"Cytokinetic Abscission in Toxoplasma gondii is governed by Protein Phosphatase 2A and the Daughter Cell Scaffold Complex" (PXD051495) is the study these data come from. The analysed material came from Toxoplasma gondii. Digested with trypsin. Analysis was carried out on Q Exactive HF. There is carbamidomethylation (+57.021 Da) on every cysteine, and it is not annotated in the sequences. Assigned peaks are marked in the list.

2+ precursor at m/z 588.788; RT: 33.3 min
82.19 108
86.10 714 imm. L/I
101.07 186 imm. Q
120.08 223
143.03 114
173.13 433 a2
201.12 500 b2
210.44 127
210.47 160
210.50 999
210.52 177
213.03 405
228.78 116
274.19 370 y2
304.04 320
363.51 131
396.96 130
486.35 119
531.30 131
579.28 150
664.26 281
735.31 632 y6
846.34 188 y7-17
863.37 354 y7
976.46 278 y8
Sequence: SLLQACDDVR (confidence 99%)
Mods: only the fixed ones | Elemental formula: C47H81N15O18S | Bonds covered: 4 of 9 | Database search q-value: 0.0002 | From protein: cysteine--tRNA ligase (TGME49_299810, S8EQ47) | Location: 761-770 | Measured neutral mass: 1175.561 Da